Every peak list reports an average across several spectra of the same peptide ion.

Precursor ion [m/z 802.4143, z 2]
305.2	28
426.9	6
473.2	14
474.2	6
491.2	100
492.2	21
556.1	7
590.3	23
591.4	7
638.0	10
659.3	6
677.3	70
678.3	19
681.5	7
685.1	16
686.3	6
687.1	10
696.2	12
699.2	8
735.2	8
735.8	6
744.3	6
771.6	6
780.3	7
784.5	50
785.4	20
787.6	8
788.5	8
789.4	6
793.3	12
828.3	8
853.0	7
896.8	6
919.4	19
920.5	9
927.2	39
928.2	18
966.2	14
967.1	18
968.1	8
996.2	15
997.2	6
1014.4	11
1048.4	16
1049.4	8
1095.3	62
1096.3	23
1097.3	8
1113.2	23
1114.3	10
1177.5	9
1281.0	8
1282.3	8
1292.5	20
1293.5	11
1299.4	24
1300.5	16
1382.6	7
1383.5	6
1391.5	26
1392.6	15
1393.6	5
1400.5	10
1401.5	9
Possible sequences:
- VIVDEELESVWTGK (0.99)
Calculated monoisotopic mass: 1602.8141 Da
Source protein: sn-glycerol-3-phosphate-binding periplasmic protein UgpB (ugpB, P0AG80)
Position in protein: 398-411
Identified fragments:
491.2 y4
677.3 y6
1095.3 b10-H2O
927.2 b8
305.2 y3
1391.5 y12
1299.4 b11
1096.3 b10-H2O 13C
590.3 y5
492.2 y4 13C
1292.5 y11
919.4 y8
678.3 y6 13C
928.2 b8 13C
685.1 b6
1048.4 y9
1300.5 b11 13C
1392.6 y12 13C
473.2 y4-H2O
696.2 y12^2+
793.3 precursor-H2O^2+
1014.4 b9
1293.5 y11 13C
1400.5 b12
1401.5 b12 13C
920.5 y8 13C
1177.5 y10
1049.4 y9 13C
1382.6 b12-H2O
591.4 y5 13C
780.3 b7-H2O
556.1 b5
1383.5 b12-H2O 13C
659.3 y6-H2O
426.9 b4

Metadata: Biological source: Escherichia coli. How were the ions fragmented? By CID. MS2 resolution: low (0.5 m/z tolerance).